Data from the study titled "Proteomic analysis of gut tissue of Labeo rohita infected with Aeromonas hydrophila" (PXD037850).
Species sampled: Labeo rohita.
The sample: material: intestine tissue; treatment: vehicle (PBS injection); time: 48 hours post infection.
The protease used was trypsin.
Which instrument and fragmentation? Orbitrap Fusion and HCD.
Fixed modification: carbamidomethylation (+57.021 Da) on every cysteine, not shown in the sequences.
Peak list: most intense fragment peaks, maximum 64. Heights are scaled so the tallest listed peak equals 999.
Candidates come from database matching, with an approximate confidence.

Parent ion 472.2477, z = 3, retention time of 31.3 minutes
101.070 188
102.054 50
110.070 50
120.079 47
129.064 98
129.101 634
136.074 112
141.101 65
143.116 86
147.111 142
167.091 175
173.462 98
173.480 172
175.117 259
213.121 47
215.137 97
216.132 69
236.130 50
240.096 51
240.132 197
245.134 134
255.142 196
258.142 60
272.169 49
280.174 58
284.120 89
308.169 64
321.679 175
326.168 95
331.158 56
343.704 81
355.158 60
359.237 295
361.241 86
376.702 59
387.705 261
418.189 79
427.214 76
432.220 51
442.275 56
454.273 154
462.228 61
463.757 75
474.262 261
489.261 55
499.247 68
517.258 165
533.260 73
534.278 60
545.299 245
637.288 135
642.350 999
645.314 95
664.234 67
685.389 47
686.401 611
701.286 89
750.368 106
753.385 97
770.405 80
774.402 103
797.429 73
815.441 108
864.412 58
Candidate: SKDSVQQPADALR [high, 99%]
PTMs: none; Theoretical neutral mass: 1413.7212 Da; Intensity explained: 41%; Protein: Collagen alpha-3(VI) chain-like protein (ROHU_018803, A0A498NB91); Species: Labeo rohita; Measured neutral mass: 1413.721 Da
Peak identities:
- 101.070: Q immonium
- 175.117: y1
- 216.132: b2
- 284.120: internal-PAD
- 321.679: y6++
- 331.158: b3
- 355.158: internal-PADA
- 359.237: y3
- 376.702: y7-H2O++
- 418.189: b4
- 462.228: b9-H2O++
- 474.262: y4
- 489.261: a5
- 499.247: b5-H2O
- 517.258: b5
- 534.278: y10-NH3++
- 545.299: y5
- 642.350: y6
- 645.314: b6
- 753.385: y7-NH3
- 770.405: y7